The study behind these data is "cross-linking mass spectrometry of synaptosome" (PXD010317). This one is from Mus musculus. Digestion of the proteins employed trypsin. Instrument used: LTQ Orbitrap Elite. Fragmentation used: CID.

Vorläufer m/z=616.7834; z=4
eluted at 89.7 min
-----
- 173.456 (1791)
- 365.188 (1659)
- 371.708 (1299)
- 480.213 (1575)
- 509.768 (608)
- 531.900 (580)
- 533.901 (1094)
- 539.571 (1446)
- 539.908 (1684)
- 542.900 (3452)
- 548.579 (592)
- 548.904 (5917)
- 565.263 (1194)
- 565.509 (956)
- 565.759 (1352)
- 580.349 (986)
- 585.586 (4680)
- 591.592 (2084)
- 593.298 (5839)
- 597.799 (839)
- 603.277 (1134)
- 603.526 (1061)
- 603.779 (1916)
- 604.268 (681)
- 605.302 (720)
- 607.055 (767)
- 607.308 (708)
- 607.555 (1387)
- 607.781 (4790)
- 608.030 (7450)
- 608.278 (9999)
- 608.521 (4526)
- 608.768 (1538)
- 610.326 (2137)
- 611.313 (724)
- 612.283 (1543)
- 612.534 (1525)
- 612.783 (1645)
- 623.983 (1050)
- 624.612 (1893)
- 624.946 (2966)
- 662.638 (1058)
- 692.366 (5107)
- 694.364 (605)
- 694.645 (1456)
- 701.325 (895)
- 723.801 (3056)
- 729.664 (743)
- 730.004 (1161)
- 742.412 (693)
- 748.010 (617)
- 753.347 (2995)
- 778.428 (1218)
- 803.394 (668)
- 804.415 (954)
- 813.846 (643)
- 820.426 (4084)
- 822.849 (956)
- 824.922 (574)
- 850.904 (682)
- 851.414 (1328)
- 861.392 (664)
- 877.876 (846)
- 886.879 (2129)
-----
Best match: STASHTLHQYC(cam)C(cam)PTQVLDSMK
Est. probability: 90%
Molecular formula: C102H162N30O35S3
Calculated monoisotopic mass: 2463.0981 Da
Precursor mass error: +2.6 ppm
Intensity explained: 38%
Backbone bonds with an ion: 7 of 20
Species: Mus musculus
Observed mass: 2463.104 Da
Order not shown by the fragments: S1-C12, P13-T14, M20-K21
Identified fragments: 365.19 = y3 | 480.21 = y4 | 509.77 = y9^2 | 548.90 = b14^3 | 591.59 = b15^3 | 593.30 = y5 | 612.28 = precursor-18^4 | 612.53 = precursor-18^4+i | 612.78 = precursor-18^4+2i | 624.61 = b16^3 | 624.95 = b16^3+i | 692.37 = y6 | 723.80 = b12^2 | 729.66 = b19^3 | 730.00 = b19^3+i | 803.39 = y7-17 | 813.85 = b14-18^2 | 820.43 = y7 | 822.85 = b14^2 | 877.88 = b15-18^2 | 886.88 = b15^2